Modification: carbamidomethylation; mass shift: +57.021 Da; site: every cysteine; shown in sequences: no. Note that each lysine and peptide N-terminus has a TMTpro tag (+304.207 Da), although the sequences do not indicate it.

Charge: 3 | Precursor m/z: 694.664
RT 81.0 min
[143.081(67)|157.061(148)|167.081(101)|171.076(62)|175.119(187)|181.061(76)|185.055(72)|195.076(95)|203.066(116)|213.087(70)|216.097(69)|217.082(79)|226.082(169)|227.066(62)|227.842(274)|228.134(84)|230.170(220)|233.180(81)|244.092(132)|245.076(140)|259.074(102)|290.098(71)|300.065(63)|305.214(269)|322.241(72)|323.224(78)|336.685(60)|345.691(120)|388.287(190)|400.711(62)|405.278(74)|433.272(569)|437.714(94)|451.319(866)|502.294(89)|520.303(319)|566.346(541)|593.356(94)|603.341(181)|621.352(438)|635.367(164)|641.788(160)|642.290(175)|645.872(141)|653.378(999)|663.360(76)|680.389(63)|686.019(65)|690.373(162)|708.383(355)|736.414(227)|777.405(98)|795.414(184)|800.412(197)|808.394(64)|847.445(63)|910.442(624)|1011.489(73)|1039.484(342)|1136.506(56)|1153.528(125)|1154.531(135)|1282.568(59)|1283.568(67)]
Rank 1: QSTSSDENEM(ox)SDK, confident
Formula: C70[13C]14H138N18[15N]4O36S
Share of listed intensity explained: 74%
Protein match: Tyrosine-protein phosphatase non-receptor type 13 (PTPN13, Q12923)
Residues: 1626-1638
Measured neutral mass: 2080.970 Da
Termini: one end was not made by the enzyme
Peak identities: y3 653.378; y1 451.319; b6 910.442; b1 433.272; y2 566.346; b3 621.352; b4 708.383; b7 1039.484; b2 520.303; whole tag 305.214; y4-CH4SO 736.414; y4 800.412; b5 795.414; b3-H2O 603.341; EN-H2O internal 226.082; y3-H2O 635.367; b4-H2O 690.373; DE internal 245.076; y7-H2O 1154.531; EN internal 244.092; b8 1153.528; SD internal 203.066; b5-H2O 777.405; a3 593.356; b2-H2O 502.294; DE-CO internal 217.082; a1 405.278; a7 1011.489; SD-H2O internal 185.055; SSD internal 290.098; EN-CO internal 216.097; b9 isotope 1283.568; a4 680.389; y4++ 400.711; DE-H2O internal 227.066; b9 1282.568; b8-NH3 1136.506

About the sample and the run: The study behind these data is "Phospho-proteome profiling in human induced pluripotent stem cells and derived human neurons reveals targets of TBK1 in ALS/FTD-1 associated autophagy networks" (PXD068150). Sample organism: Homo sapiens. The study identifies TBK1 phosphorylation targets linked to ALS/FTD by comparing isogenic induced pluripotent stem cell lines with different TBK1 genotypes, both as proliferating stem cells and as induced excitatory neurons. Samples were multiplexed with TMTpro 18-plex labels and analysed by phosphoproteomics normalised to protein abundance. Experimental condition: method: TMTpro 18-plex, Orbitrap HCD MS2. Enzyme used for proteolysis: trypsin. Fragmentation used: HCD.